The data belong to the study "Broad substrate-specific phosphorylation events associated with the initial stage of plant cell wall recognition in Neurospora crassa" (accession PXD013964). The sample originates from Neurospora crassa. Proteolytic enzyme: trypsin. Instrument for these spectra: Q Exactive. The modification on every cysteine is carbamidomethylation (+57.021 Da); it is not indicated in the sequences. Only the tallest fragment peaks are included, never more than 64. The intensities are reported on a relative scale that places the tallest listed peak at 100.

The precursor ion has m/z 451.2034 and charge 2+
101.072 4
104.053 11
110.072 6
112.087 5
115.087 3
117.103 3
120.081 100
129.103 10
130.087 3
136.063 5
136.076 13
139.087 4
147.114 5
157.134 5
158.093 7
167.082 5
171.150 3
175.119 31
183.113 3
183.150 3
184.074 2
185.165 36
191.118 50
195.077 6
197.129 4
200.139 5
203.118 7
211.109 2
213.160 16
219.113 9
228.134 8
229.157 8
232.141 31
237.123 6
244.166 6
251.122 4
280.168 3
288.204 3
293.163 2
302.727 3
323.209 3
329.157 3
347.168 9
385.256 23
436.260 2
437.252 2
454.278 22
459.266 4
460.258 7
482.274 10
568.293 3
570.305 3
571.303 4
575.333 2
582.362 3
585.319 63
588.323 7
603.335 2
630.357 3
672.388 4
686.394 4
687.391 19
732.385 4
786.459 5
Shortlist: {"AFMS[Phospho]PIR": "99%"}
Mass error: -0.7 ppm
Share of listed intensity explained: 51%
From protein: DASH complex subunit ASK1 (NCU05280, Q7S8K5)
Residues: 335-341
Measured neutral mass: 900.392 Da
Residues whose order the peaks leave open: A1-F2, M3-S4
Annotated peaks:
y(1) +R	175.119
y(2) +I	288.204
y(3) +P	385.256
b(2) +AF	219.113
y(1)-NH3	158.093
y(4)-H3PO4	454.278
y(5)-H3PO4	585.319
y(5)-H3PO4++	293.163
y(6)-H3PO4	732.385
a(2)	191.118
Imm-M	104.053
Imm-R-NH3	112.087
Imm-F	120.081